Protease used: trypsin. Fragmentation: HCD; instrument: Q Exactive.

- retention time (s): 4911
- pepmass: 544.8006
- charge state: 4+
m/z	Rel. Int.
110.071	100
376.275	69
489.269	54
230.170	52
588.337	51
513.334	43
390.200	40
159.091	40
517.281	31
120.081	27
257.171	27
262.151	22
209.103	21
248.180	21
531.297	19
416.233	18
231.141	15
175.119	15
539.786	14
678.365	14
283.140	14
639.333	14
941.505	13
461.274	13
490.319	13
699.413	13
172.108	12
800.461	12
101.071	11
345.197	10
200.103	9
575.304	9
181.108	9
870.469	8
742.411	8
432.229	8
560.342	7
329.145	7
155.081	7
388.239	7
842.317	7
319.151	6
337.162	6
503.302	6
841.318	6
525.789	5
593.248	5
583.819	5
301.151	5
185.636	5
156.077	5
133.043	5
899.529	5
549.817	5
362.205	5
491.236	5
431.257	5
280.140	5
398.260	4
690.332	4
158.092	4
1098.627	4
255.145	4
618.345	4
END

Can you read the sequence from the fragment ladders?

A neutral mass of 2175.173 Da follows from the precursor at m/z 544.8006 with charge 4+.

For the y series, read from the C-terminus and start from water plus a proton (19.018):
y1 376.275: +357.257 = K(+229.16)
y2 513.334: +137.059 = H
y3 699.413: +186.079 = W
y4 800.461: +101.048 = T
y5 899.529: +99.068 = V
y7 1098.627: +199.098 = tentatively A + Q, order unknown
The gap from the last y ion to the whole peptide (MH+) is 1077.55, which corresponds to a gap of unknown composition

Stepping through the b ions from the N-terminus, beginning from a proton (1.007):
b1 390.200: +389.193 = C(+57.02) with the terminal +229.16
b2 489.269: +99.069 = V
b3 588.337: +99.068 = V
b5 742.411: +154.074 = tentatively G + P, order unknown
b6 870.469: +128.058 = Q
b7 941.505: +71.036 = A

Across the two ladders, b 941.505 to the complement of y 1098.627: 137.06 = H

Combined: (+229.16)-C(+57.02)VV(154.074 Da)QAH(199.098 Da)VTWHK(+229.16). These steps give only the mass of each gap.

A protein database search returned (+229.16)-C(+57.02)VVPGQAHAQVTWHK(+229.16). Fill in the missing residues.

154.074 Da is PG, whose residues add up to 154.074.
199.098 Da is AQ, whose residues add up to 199.096.
Total: 2175.178 Da calculated, 2175.173 Da from the precursor.

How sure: almost certain
Peak annotations: 101.071 = immonium Q; 110.071 = immonium H; 133.043 = immonium C(cam); 155.081 = PG internal; 159.091 = immonium W; 172.108 = QA-CO internal; 181.108 = AH-CO internal; 200.103 = QA internal; 209.103 = AH internal; 230.170 = cleaved tag; 257.171 = y2++; 280.140 = AHA internal; 283.140 = PGQ internal; 337.162 = QAH internal; 362.205 = a1+; 376.275 = y1+; 390.200 = b1+; 461.274 = a2+; 489.269 = b2+; 491.236 = PGQAH internal; 513.334 = y2+; 539.786 = b8++; 549.817 = y7++; 560.342 = a3+; 575.304 = b9++; 588.337 = b3+; 618.345 = y8++; 639.333 = b10++; 699.413 = y3+; 742.411 = b5+; 800.461 = y4+; 870.469 = b6+; 899.529 = y5+; 941.505 = b7+; 1098.627 = y7+